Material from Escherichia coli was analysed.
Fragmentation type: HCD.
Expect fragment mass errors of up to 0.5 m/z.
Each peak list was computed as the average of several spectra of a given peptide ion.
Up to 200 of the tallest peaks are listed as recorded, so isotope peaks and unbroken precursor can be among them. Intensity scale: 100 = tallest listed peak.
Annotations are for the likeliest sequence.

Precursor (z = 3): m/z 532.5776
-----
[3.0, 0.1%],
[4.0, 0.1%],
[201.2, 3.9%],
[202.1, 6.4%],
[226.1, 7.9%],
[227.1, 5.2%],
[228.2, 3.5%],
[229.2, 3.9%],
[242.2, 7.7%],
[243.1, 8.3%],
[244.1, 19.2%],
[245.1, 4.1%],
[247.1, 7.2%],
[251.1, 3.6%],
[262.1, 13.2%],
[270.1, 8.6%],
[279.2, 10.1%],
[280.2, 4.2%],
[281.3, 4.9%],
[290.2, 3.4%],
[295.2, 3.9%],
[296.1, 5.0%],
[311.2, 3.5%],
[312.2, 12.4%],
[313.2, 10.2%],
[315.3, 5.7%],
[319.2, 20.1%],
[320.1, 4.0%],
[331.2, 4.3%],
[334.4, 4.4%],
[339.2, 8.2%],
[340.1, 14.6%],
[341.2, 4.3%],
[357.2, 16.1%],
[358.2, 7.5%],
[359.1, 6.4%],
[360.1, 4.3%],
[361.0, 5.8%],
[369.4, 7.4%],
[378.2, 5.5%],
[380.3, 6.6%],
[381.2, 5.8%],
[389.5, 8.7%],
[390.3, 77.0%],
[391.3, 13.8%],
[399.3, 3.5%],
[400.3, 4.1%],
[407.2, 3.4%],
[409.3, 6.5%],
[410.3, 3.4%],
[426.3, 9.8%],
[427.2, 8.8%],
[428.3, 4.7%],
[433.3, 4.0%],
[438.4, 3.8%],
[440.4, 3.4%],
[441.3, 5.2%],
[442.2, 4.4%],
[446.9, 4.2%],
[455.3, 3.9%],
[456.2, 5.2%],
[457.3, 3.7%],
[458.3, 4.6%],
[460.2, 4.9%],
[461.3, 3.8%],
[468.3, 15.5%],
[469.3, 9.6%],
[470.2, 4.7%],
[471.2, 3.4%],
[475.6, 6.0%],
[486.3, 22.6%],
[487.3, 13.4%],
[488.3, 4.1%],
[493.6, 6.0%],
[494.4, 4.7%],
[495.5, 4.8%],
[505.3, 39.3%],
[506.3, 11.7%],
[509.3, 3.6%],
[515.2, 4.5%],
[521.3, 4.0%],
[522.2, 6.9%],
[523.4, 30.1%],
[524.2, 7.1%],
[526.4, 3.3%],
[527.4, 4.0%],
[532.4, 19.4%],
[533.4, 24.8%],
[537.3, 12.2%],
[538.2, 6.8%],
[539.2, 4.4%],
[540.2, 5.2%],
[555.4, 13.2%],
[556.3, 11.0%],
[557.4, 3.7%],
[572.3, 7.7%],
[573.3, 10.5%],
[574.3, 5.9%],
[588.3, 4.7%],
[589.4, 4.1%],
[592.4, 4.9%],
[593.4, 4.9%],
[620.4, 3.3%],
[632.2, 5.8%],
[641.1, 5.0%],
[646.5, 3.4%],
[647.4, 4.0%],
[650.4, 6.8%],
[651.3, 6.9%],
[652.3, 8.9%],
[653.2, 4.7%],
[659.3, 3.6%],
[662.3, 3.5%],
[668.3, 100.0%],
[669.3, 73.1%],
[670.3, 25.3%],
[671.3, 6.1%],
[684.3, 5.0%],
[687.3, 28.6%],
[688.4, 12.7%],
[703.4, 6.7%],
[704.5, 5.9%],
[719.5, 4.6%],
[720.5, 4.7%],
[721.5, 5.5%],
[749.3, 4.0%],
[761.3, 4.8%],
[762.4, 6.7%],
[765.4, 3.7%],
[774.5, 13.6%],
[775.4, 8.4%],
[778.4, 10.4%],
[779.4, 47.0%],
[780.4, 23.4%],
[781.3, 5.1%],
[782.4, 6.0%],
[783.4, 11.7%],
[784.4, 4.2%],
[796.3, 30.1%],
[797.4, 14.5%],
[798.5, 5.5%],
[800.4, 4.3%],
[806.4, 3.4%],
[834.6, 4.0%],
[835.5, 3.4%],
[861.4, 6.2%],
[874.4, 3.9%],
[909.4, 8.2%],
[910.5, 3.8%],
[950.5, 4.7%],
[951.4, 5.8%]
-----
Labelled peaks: 262.1: y2, 319.2: y3, 390.3: y4, 505.3: y5, 668.3: y6, 796.3: y7, 909.4: y8, 244.1: b2, 357.2: b3, 486.3: b4, 573.3: b5, 687.3: b6, 800.4: b7, 779.4: y7-NH3, 339.2: b3-H2O, 340.1: b3-NH3, 468.3: b4-H2O, 783.4: b7-NH3, 537.3: b9-H2O 2+, 391.3: y4 isotope, 506.3: y5 isotope, 688.4: b6 isotope, 780.4: y7-NH3 isotope, 784.4: b7-NH3 isotope, 797.4: y7 isotope
What it could be: {"QDIESNLQYDAGDK": "99%"}
PTMs: none; Molecular formula: C66H102N18O28; Matched intensity: 41%; Cleavages seen: 11 of 13; Organism: Escherichia coli; Residues whose order the peaks leave open: Q1-D2, D13-K14